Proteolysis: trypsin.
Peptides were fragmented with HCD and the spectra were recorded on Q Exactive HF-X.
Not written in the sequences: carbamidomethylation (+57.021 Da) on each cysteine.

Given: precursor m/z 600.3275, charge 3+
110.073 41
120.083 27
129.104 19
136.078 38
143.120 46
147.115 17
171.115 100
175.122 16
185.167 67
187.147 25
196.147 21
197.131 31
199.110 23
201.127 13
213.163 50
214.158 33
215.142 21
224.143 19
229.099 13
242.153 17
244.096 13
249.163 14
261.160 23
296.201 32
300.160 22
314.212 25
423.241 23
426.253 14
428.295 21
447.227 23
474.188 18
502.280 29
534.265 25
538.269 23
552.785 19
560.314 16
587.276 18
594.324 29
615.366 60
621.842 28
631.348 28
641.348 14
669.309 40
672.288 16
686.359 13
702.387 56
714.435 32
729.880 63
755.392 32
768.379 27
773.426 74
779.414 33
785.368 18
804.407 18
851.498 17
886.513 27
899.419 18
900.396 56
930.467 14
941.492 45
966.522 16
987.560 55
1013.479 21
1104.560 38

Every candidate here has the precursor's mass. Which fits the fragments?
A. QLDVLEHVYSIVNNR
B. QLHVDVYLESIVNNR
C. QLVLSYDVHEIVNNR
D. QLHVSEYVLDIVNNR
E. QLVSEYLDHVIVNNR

Which one? E, QLVSEYLDHVIVNNR.

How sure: very strong, 99%
What each peak is: 175.122 y1, 502.280 y4, 615.366 y5, 714.435 y6, 851.498 y7, 426.253 y7²⁺, 966.522 y8, 621.842 y10²⁺, 686.359 y11²⁺, 729.880 y12²⁺, 779.414 y13²⁺, 242.153 b2, 224.143 b2-H2O, 930.467 b8-H2O, 534.265 b9-H2O²⁺, 214.158 a2, 594.324 precursor-H2O³⁺, 110.073 immonium H, 136.078 immonium Y
Looks chimeric with: VLTLAAALNEGK (2+, m/z 600.36): 147.115 y1, 213.163 b2, 314.212 b3, 447.227 y4, 560.314 y5, 631.348 y6, 702.387 y7, 773.426 y8, 886.513 y9, 987.560 y10